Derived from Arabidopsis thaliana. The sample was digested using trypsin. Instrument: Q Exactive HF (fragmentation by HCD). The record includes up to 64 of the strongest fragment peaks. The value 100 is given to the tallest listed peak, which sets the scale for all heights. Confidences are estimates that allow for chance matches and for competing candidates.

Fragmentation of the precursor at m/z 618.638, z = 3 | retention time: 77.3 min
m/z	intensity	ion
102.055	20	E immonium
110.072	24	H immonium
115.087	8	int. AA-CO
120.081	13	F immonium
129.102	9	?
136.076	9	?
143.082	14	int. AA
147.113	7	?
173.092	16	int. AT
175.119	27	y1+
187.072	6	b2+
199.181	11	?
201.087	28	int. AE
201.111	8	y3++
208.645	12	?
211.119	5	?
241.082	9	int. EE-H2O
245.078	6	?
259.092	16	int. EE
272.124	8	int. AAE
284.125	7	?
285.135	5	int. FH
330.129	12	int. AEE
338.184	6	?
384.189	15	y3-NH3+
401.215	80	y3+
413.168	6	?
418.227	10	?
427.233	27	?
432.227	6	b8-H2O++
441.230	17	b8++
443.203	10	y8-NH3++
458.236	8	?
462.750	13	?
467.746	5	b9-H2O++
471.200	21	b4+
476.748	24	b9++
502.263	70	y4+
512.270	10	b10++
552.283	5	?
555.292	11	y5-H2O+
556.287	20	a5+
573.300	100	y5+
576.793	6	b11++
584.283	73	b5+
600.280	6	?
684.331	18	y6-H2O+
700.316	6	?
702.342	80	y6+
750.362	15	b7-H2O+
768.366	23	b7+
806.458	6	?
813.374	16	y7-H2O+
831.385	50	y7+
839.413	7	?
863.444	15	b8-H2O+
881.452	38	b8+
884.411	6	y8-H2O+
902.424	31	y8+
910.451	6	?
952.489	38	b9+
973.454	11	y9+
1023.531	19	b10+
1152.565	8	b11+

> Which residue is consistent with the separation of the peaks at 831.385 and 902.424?
The residue mass of alanine (A) is 71.037, which matches the gap of 71.039.

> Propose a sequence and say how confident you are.
ADFHLPSIAAEEATPER [99%]

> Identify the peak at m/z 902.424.
m/z 902.424 is identified as y8+, representing the last 8 residues (AEEATPER), charge 1+.

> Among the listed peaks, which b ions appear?
b2, b4, b5, b7, b8, b9, b10 and b11.